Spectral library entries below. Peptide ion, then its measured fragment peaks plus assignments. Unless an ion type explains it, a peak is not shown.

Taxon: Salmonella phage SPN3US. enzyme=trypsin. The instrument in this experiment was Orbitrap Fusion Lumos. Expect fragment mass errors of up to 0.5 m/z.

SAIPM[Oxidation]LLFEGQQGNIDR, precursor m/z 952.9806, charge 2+
120.10, 9 [imm(F)]
131.09, 6 [a(2)]
159.11, 13 [b(2)]
175.15, 41 [y(1)]
272.06, 14 [b(3)]
290.23, 16 [y(2)]
369.27, 7 [b(4)]
403.16, 10 [y(3)]
488.19, 7 [a(5)]
516.32, 11 [b(5)]
574.25, 30 [y(5)]
601.33, 9 [a(6)]
611.20, 9 [b(6)-18]
629.30, 11 [b(6)]
702.42, 30 [y(6)]
714.36, 7 [a(7)]
742.50, 6 [b(7)]
817.42, 95 [y(14)^2]
830.29, 14 [y(7)]
887.35, 89 [y(8)]
888.31, 7 [y(8) iso1]
998.28, 8 [y(9)-18]
1016.42, 74 [y(9)]
1163.43, 100 [y(10)]
1164.35, 16 [y(10) iso1]
1276.52, 37 [y(11)]
1389.54, 18 [y(12)]
Confidence in the match: very high

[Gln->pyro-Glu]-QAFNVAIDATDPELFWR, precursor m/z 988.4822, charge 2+
120.00, 31 [imm(F)]
159.17, 13 [imm(W)]
175.16, 27 [y(1)]
183.11, 16 [b(2)]
361.23, 12 [y(2)]
427.21, 24 [b(4)-17]
444.25, 30 [b(4)]
508.30, 14 [y(3)]
515.26, 22 [a(5)]
543.19, 100 [b(5)]
597.27, 16 [b(6)-17]
614.30, 35 [b(6)]
847.39, 77 [y(6)]
962.52, 16 [y(7)]
1112.48, 18 [b(11)-17]
1134.46, 13 [y(9)]
1232.61, 20 [y(10)-17]
1249.56, 14 [y(10)]
Confidence in the match: very high

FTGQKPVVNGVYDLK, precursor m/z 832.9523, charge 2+
129.14, 100 [y(1)-18]
136.17, 16 [imm(Y)]
147.14, 37 [y(1)]
221.17, 33 [a(2)]
231.16, 12 [b(2)-18]
249.14, 65 [b(2)]
260.22, 72 [y(2)]
375.20, 23 [y(3)]
406.20, 13 [a(4)]
416.20, 14 [b(4)-18]
434.20, 39 [b(4)]
435.22, 13 [b(4) iso1]
538.31, 29 [y(4)]
562.31, 17 [b(5)]
694.38, 44 [y(6)]
695.36, 12 [y(6) iso1]
703.51, 13 [b(13)^2]
758.49, 11 [b(7)]
759.66, 13 [y(14)^2]
857.41, 14 [b(8)]
1103.55, 27 [y(10)]
Confidence in the match: very high

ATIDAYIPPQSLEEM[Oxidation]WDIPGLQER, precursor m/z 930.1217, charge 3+
136.14, 16 [imm(Y)]
155.10, 8 [b(2)-18]
173.04, 14 [b(2)]
175.17, 16 [y(1)]
201.21, 11 [b(4)^2]
268.17, 12 [b(3)-18]
304.22, 7 [y(2)]
350.20, 25 [y(6)^2]
383.21, 9 [b(4)-18]
401.25, 14 [b(4)]
432.31, 8 [y(3)]
454.23, 12 [b(5)-18]
472.30, 11 [b(5)]
602.29, 12 [y(5)]
617.27, 35 [b(6)-18]
618.38, 9 [b(6)-18 iso1]
635.25, 22 [b(6)]
636.41, 7 [b(6) iso1]
682.31, 8 [y(6)-17]
699.39, 100 [y(6)]
730.38, 12 [b(7)-18]
748.44, 9 [b(7)]
812.41, 33 [y(7)]
813.43, 10 [y(7) iso1]
845.56, 15 [b(8)]
927.46, 21 [y(8)]
972.60, 10 [y(16)^2]
989.18, 71 [b(17)^2]
1021.19, 89 [y(17)^2]
1113.50, 9 [y(9)]
1114.48, 7 [y(9) iso1]
Confidence in the match: very high

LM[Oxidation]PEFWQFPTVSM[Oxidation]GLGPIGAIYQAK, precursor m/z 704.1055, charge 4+
120.10, 100 [imm(F)]
136.12, 27 [imm(Y)]
159.10, 39 [imm(W)]
243.17, 24 [b(2)-18]
261.12, 35 [b(2)]
346.23, 19 [y(3)]
480.78, 47 [y(9)^2]
487.25, 16 [b(4)]
509.30, 67 [y(4)]
622.45, 36 [y(5)]
634.28, 46 [b(5)]
693.35, 25 [y(6)]
750.37, 100 [y(7)]
751.46, 26 [y(7) iso1]
820.28, 33 [b(6)]
859.96, 58 [y(17)^2]
863.51, 25 [y(8)]
933.56, 21 [y(18)^2]
948.37, 50 [b(7)]
960.46, 37 [y(9)]
1017.48, 55 [y(10)]
1095.36, 19 [b(8)]
Confidence in the match: very high